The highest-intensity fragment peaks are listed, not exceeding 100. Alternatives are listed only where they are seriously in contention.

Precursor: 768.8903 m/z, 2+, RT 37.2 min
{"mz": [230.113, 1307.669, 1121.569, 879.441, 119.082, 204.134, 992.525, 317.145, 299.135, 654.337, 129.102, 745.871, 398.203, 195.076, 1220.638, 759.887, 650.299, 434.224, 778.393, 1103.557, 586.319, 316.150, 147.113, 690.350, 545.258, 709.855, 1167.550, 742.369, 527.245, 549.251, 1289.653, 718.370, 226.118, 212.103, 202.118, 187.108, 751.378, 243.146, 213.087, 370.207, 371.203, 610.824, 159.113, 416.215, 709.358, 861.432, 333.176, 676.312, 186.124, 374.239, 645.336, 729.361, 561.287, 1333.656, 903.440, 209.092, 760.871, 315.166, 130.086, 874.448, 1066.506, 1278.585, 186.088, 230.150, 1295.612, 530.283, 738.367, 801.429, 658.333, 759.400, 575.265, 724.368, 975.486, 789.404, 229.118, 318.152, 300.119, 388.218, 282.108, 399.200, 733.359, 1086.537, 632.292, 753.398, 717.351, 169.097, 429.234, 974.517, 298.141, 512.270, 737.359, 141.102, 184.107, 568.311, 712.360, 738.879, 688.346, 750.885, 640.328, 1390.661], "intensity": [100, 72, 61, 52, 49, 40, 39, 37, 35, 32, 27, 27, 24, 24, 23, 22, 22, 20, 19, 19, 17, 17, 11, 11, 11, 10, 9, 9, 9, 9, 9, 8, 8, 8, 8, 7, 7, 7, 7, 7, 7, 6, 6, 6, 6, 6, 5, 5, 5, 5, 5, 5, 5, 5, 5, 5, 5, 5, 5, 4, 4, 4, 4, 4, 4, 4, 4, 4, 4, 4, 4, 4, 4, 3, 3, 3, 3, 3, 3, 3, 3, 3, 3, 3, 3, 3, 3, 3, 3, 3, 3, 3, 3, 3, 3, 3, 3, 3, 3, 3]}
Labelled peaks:
147.113	y1 +K
204.134	y2 +G
333.176	y3 +E
434.224	y4 +T
549.251	y5 +D
650.299	y6 +T
778.393	y7 +K
879.441	y8 +T
992.525	y9 +I
1121.569	y10 +E
561.287	y10++
1220.638	y11 +V
610.824	y11++
1307.669	y12 +S
654.337	y12++
718.370	y13++ +Q
230.113	b2 +TQ
317.145	b3 +S
416.215	b4 +V
545.258	b5 +E
1103.557	b10
1333.656	b12 +TE
1390.661	b13 +G
129.102	y1-H2O
130.086	y1-NH3
186.124	y2-H2O
187.108	y2-NH3
315.166	y3-H2O
316.150	y3-NH3
632.292	y6-H2O
861.432	y8-H2O
974.517	y9-H2O
1289.653	y12-H2O
645.336	y12-H2O++
709.358	y13-H2O++
709.855	y13-NH3++
212.103	b2-H2O
213.087	b2-NH3
299.135	b3-H2O
300.119	b3-NH3
398.203	b4-H2O
527.245	b5-H2O
640.328	b6-H2O
742.369	b7-NH3
1086.537	b10-NH3
202.118	a2
388.218	a4
759.887	precursor-H2O++
229.118	VE internal
230.150	TK internal
429.234	SVEI internal
Sequence: TQSVEITKTDTEGK (prob. 99%)
Modified residues: none | Calculated mass: 1535.7679 Da | Mass error: -1.2 ppm | Backbone bonds with an ion: 13 of 13 | Organism: Homo sapiens

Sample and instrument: Organisms in this study: Homo sapiens and Mus musculus. Proteins were digested with trypsin. The instrument used was Q Exactive.